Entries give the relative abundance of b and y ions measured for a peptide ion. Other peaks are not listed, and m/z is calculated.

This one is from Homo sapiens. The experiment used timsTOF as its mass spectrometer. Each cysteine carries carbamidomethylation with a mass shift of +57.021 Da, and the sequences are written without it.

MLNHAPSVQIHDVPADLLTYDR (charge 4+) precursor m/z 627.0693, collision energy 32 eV
-----
[448.230, 83] = y(7)++
[453.209, 100] = y(3)+
[496.234, 49] = b(4)+
[554.257, 43] = y(4)+
[614.816, 69] = b(11)++
[667.341, 55] = y(5)+
[672.330, 28] = b(12)++
[721.864, 38] = b(13)++
[863.422, 68] = b(16)++
[919.965, 47] = b(17)++
[921.473, 44] = y(16)++
[966.489, 33] = y(8)+
[1442.721, 44] = b(13)+
-----

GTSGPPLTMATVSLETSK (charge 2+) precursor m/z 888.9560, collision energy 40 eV
-----
[400.183, 67] = b(5)+
[464.235, 40] = y(4)+
[610.320, 53] = b(7)+
[664.351, 75] = y(6)+
[711.367, 48] = b(8)+
[763.420, 78] = y(7)+
[842.408, 66] = b(9)+
[864.467, 29] = y(8)+
[913.445, 61] = b(10)+
[935.504, 70] = y(9)+
[1066.545, 100] = y(10)+
[1113.561, 30] = b(12)+
[1167.593, 88] = y(11)+
[1200.593, 41] = b(13)+
[1377.729, 64] = y(13)+
[1630.799, 33] = b(17)+
-----

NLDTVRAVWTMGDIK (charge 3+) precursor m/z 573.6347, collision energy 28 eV
-----
[343.161, 69] = b(3)+
[638.348, 41] = y(11)++
[664.333, 40] = y(6)+
[672.840, 78] = b(12)++
[688.871, 34] = y(12)++
[730.354, 41] = b(13)++
[746.385, 100] = y(13)++
[770.416, 87] = b(7)+
[802.927, 59] = y(14)++
[850.413, 23] = y(7)+
-----

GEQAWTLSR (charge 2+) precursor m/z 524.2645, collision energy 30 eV
-----
[315.130, 26] = b(3)+
[375.235, 23] = y(3)+
[476.283, 40] = y(4)+
[662.362, 100] = y(5)+
[733.399, 34] = y(6)+
[786.378, 15] = b(7)+
[861.458, 18] = y(7)+
[873.410, 11] = b(8)+
[990.500, 26] = y(8)+
-----

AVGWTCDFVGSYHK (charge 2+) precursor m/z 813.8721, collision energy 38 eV
-----
[414.214, 36] = b(4)+
[447.235, 37] = y(3)+
[515.261, 54] = b(5)+
[534.267, 70] = y(4)+
[591.289, 100] = y(5)+
[675.292, 51] = b(6)+
[690.357, 37] = y(6)+
[790.319, 43] = b(7)+
[837.425, 45] = y(7)+
[937.387, 33] = b(8)+
[952.452, 26] = y(8)+
[1036.456, 53] = b(9)+
[1112.483, 36] = y(9)+
[1180.509, 29] = b(11)+
[1213.531, 53] = y(10)+
[1456.631, 25] = y(12)+
-----

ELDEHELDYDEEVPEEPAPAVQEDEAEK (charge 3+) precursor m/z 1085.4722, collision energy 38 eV
-----
[487.203, 40] = b(4)+
[558.264, 28] = y(10)++
[591.262, 19] = y(5)+
[642.309, 32] = y(12)++
[694.778, 34] = b(11)++
[706.831, 29] = y(13)++
[720.305, 18] = y(6)+
[759.299, 64] = b(12)++
[808.834, 62] = b(13)++
[819.878, 100] = y(15)++
[848.363, 16] = y(7)+
[869.413, 33] = y(16)++
[933.934, 19] = y(17)++
[981.416, 11] = b(8)+
[986.403, 15] = b(16)++
[1018.469, 15] = y(9)+
[1034.929, 21] = b(17)++
[1070.448, 19] = b(18)++
[1115.521, 12] = y(10)+
[1118.974, 17] = b(19)++
[1137.500, 12] = y(20)++
[1204.027, 18] = b(21)++
[1259.506, 12] = b(10)+
[1283.611, 12] = y(12)+
[1388.549, 9] = b(11)+
[1412.654, 15] = y(13)+
[1517.591, 10] = b(12)+
[1554.652, 17] = b(27)++
[1616.660, 13] = b(13)+
[1638.749, 9] = y(15)+
-----

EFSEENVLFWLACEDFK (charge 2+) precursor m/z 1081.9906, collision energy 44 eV
-----
[364.150, 54] = b(3)+
[538.251, 67] = y(4)+
[622.235, 48] = b(5)+
[698.281, 65] = y(5)+
[769.319, 66] = y(6)+
[835.347, 44] = b(7)+
[882.403, 100] = y(7)+
[948.431, 49] = b(8)+
[1068.482, 60] = y(8)+
[1215.550, 20] = y(9)+
[1394.663, 24] = b(11)+
[1427.703, 36] = y(11)+
-----

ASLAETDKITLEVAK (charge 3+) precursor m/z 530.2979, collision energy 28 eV
-----
[218.150, 24] = y(2)+
[272.160, 21] = b(3)+
[317.218, 26] = y(3)+
[446.261, 24] = y(4)+
[451.289, 23] = y(8)++
[559.327, 28] = y(10)++
[559.345, 35] = y(5)+
[623.848, 23] = y(11)++
[659.367, 100] = y(12)++
[660.393, 14] = y(6)+
[688.315, 8] = b(7)+
[715.909, 92] = y(13)++
[759.425, 24] = y(14)++
[773.477, 16] = y(7)+
[816.410, 17] = b(8)+
[901.572, 17] = y(8)+
[1016.599, 9] = y(9)+
[1030.542, 11] = b(10)+
[1117.646, 14] = y(10)+
[1246.689, 11] = y(11)+
-----

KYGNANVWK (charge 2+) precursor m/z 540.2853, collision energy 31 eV
-----
[292.166, 34] = b(2)+
[333.192, 54] = y(2)+
[534.267, 15] = b(5)+
[617.341, 49] = y(5)+
[648.310, 46] = b(6)+
[731.383, 25] = y(6)+
[747.378, 100] = b(7)+
[788.405, 99] = y(7)+
[933.458, 29] = b(8)+
[951.468, 34] = y(8)+
-----

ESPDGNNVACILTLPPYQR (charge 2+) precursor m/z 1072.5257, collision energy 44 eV
-----
[660.346, 100] = y(5)+
[874.478, 56] = y(7)+
[987.562, 97] = y(8)+
[1044.405, 75] = b(10)+
[1100.646, 55] = y(9)+
[1270.573, 91] = b(12)+
-----

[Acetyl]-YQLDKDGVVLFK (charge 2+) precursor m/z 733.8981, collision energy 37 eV
-----
[294.181, 100] = y(2)+
[334.140, 98] = b(2)+
[407.265, 39] = y(3)+
[447.224, 77] = b(3)+
[506.334, 43] = y(4)+
[562.251, 62] = b(4)+
[662.424, 38] = y(6)+
[690.346, 45] = b(5)+
[777.451, 50] = y(7)+
[805.373, 32] = b(6)+
[862.394, 67] = b(7)+
[905.545, 58] = y(8)+
[961.463, 73] = b(8)+
[1020.572, 47] = y(9)+
[1060.531, 55] = b(9)+
[1133.656, 34] = y(10)+
[1173.615, 61] = b(10)+
[1320.683, 58] = b(11)+
-----